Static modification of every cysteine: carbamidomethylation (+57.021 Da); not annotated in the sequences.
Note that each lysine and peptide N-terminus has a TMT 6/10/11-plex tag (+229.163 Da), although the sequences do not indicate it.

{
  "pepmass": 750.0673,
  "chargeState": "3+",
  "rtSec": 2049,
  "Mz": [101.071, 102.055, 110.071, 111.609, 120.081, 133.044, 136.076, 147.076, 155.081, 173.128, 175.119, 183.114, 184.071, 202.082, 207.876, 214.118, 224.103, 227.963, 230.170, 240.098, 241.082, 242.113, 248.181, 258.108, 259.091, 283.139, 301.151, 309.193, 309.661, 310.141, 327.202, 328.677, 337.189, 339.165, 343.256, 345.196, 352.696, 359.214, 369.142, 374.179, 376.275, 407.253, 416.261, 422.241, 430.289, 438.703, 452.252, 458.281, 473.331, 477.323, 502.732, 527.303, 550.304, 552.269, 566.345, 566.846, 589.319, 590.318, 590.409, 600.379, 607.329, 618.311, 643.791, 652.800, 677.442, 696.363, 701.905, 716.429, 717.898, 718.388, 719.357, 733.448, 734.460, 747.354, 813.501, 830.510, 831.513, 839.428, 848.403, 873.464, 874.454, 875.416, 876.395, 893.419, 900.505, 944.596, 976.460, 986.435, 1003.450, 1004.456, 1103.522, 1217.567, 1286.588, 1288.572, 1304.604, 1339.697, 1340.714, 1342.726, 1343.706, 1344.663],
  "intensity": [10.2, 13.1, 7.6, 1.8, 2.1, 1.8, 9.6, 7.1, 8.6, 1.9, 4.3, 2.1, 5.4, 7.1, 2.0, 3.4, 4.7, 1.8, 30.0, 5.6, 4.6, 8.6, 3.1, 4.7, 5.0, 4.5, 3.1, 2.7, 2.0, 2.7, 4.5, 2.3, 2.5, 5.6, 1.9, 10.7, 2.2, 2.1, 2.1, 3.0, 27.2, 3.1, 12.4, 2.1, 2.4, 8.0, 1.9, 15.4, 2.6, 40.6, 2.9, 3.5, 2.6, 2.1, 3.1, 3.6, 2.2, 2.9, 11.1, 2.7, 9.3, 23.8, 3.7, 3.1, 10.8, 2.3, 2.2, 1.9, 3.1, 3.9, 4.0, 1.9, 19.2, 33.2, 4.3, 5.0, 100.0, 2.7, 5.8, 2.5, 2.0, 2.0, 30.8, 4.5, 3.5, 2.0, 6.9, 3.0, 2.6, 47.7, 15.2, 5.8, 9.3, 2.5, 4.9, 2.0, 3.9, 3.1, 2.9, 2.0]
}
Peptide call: DICEEQVNSLPGSITK, probability 0.99
Molecular formula: C90[13C]8H164N22[15N]2O33S | Share of listed intensity explained: 75% | Backbone bonds with an ion: 15 of 15 | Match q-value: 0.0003 | Taxon: Homo sapiens | Neutral mass: 2247.180 Da | Order taken from the database: none
Fragment assignments:
376.275,y1
477.323,y2
590.409,y3
677.442,y4
734.460,y5
831.513,y6
416.261,y6 2+
944.596,y7
345.196,b1
458.281,b2
618.311,b3
747.354,b4
876.395,b5
1004.456,b6
1103.522,b7
1217.567,b8
1304.604,b9
813.501,y6-H2O
407.253,y6-H2O 2+
1286.588,b9-H2O
430.289,a2
590.318,a3
719.357,a4
848.403,a5
976.460,a6
155.081,internal PG
184.071,internal NS-H2O
202.082,internal NS
214.118,internal VN
224.103,internal PGS-H2O
240.098,internal EQ-H2O
241.082,internal EE-H2O
242.113,internal PGS
258.108,internal EQ
259.091,internal EE
283.139,internal VNS-H2O
301.151,internal VNS
101.071,immonium Q
102.055,immonium E
133.044,immonium C(cam)
230.170,tag ion

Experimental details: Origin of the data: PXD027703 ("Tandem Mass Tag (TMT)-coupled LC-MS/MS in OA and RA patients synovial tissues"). The origin of the sample is Homo sapiens. Recorded for this sample: run type: fraction series; material: synovial tissue; mixed groups: rheumatoid arthritis pools and osteoarthritis pools; extract: high pH reversed-phase peptide fraction. Digestion: trypsin. Run on Q Exactive, fragmented with HCD.